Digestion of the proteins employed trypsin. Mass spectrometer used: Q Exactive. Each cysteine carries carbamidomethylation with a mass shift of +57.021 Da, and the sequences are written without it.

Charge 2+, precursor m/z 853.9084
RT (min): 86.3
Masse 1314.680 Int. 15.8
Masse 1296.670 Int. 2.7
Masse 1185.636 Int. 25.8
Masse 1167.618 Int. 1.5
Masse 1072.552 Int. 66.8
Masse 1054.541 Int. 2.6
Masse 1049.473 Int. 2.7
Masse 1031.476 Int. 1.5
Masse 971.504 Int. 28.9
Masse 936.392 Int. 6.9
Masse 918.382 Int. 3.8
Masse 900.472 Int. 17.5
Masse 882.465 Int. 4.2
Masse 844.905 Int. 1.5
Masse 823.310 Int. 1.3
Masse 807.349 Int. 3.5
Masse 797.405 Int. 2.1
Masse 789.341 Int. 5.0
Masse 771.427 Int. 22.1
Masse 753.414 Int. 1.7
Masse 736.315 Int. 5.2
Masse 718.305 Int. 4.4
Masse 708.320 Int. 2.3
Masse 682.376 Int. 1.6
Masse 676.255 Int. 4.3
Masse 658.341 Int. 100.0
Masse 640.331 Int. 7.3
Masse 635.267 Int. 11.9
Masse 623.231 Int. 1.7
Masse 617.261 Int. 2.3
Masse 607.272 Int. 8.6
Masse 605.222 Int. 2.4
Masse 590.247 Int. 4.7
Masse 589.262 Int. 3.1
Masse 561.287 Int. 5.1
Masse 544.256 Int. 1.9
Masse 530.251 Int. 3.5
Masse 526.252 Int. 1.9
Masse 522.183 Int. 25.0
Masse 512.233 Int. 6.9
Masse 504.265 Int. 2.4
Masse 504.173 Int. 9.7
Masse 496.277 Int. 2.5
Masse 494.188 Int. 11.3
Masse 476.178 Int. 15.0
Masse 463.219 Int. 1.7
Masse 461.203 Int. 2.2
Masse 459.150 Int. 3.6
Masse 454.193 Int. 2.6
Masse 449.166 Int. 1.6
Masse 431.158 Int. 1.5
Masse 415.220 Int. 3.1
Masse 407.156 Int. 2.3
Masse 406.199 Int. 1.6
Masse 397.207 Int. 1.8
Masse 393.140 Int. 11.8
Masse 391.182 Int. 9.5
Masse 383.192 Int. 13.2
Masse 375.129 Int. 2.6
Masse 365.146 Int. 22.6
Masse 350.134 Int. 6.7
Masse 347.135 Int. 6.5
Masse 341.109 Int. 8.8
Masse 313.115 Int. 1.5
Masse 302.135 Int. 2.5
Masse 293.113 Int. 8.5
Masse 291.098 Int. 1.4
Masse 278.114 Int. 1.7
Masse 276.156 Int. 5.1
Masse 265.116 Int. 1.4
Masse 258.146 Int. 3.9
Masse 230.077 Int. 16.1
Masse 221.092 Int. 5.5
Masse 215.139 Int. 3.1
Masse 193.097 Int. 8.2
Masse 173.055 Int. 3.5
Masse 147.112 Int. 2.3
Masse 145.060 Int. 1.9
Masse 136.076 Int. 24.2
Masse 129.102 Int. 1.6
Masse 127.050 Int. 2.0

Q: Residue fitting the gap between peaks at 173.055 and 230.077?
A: It works out to 57.022, which fits glycine (G) (residue mass 57.021).

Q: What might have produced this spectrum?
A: DGGYEITAELPGLDEK, 99%

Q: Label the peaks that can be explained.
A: 129.102 y1-H2O | 136.076 Y immonium | 145.060 a2 | 147.112 y1 | 173.055 b2 | 193.097 internal GY-CO | 215.139 internal IT | 221.092 internal GY | 230.077 b3 | 258.146 y2-H2O | 265.116 internal YE-CO | 276.156 y2 | 278.114 internal GGY | 293.113 internal YE | 302.135 internal TAE | 350.134 internal GYE | 365.146 a4 | 375.129 b4-H2O | 383.192 internal PGLD | 391.182 y3 | 393.140 b4 | 397.207 internal ELPG | 406.199 internal YEI | 407.156 internal GGYE | 415.220 internal EITA | 463.219 internal GYEI | 494.188 a5 | 504.173 b5-H2O | 504.265 y4 | 512.233 internal PGLDE | 522.183 b5 | 544.256 y5-NH3 | 561.287 y5 | 607.272 a6 | 617.261 b6-H2O | 635.267 b6 | 640.331 y6-H2O | 658.341 y6 | 708.320 a7 | 718.305 b7-H2O | 736.315 b7 | 753.414 y7-H2O | 771.427 y7 | 789.341 b8-H2O | 807.349 b8 | 844.905 p-H2O^2 | 900.472 y8 | 918.382 b9-H2O | 936.392 b9 | 971.504 y9 | 1031.476 b10-H2O | 1049.473 b10 | 1054.541 y10-H2O | 1072.552 y10 | 1167.618 y11-H2O | 1185.636 y11 | 1296.670 y12-H2O | 1314.680 y12

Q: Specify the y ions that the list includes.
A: y1, y2, y3, y4, y5, y6, y7, y8, y9, y10, y11 and y12.

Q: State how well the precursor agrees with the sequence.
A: Error in ppm: -1.4 (calculated m/z 853.9096).